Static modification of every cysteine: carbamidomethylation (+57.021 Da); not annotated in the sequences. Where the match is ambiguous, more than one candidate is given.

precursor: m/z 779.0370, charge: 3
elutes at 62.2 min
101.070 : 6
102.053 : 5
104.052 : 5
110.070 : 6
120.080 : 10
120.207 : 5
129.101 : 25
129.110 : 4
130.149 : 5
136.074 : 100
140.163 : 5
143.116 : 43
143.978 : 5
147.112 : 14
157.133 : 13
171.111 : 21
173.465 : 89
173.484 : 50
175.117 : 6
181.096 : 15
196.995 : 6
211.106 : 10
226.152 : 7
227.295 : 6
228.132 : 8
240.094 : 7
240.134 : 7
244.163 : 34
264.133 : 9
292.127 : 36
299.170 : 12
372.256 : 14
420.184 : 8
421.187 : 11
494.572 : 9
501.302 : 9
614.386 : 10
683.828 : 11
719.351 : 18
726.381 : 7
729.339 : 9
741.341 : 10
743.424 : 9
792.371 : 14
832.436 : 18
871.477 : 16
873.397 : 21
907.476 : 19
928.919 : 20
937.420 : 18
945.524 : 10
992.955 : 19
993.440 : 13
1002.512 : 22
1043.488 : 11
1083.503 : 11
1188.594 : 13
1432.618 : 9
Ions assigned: {"136.074": "immonium Y", "143.116": "a2", "292.127": "int YQ", "244.163": "y2", "129.101": "y1-H2O", "1002.512": "y8", "171.111": "b2", "873.397": "y14++", "928.919": "y15-NH3++", "992.955": "y16-NH3++", "937.420": "y15++", "871.477": "y7", "147.112": "y1", "372.256": "y3", "683.828": "y11++", "741.341": "y12++", "614.386": "y5", "501.302": "y4", "264.133": "int YQ-CO", "743.424": "y6", "420.184": "int YQQ", "226.152": "y2-H2O", "101.070": "immonium Q", "102.053": "immonium E", "104.052": "immonium M"}
Leading candidate: AVYQQYTDSNYMQEIEKPK
Confidence: 0.99
Alternatives: none
PTMs: none
Monoisotopic mass: 2334.0838 Da
Mass error: +2.3 ppm
Matched intensity: 53%
Stretches of unproven order: A1-V2, Y3-Q4, Y6-T7, S9-Y11

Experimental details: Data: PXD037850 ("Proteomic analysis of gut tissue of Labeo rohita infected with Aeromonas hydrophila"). Material from Labeo rohita was analysed. Experimental condition: material: intestine tissue; treatment: vehicle (PBS injection); time: 48 hours post infection. The proteins had been digested by trypsin. Fragment spectra were generated by HCD and measured on Orbitrap Fusion.